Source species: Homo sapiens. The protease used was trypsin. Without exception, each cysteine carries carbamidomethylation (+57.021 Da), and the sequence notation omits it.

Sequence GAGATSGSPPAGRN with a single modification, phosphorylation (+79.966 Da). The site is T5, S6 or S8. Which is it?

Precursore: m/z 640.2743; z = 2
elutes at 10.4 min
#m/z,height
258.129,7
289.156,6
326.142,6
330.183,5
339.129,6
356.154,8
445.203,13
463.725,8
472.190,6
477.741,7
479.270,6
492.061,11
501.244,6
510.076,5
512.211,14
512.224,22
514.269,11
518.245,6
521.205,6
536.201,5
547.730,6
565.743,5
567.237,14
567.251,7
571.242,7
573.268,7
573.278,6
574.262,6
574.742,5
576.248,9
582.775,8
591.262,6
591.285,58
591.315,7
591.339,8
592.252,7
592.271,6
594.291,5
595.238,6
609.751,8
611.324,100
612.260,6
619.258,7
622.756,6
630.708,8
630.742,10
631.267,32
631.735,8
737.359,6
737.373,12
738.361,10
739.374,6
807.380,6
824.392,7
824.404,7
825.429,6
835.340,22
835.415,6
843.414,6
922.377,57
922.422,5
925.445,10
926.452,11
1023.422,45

The answer is S8, corresponding to GAGATSGS(ph)PPAGRN. S8 fits b6 at 445.203 and y8 at 835.340; the alternative, S6, fails to. The assignment to S8 agrees with b6 at 445.203, y8 at 835.340 and y9 at 922.377, while the assignment to T5 does not.

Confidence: 0.99
Marked peaks: y6 = 611.324 | p-H3PO4^2 = 591.285 | y9 = 922.377 | y10 = 1023.422 | p-H2O^2 = 631.267 | y8 = 835.340 | y10^2 = 512.211 | y12-H2O^2 = 567.237 | b6 = 445.203 | y8-H3PO4 = 737.373 | y5 = 514.269 | y10-H3PO4 13C = 926.452 | y10-H3PO4 = 925.445 | y12^2 = 576.248 | y9-H3PO4 = 824.404 | b8-H3PO4 = 571.242 | y2 = 289.156 | int PPAGR = 479.270 | y11^2 = 547.730 | y6-NH3 = 594.291 | b13-NH3^2 = 565.743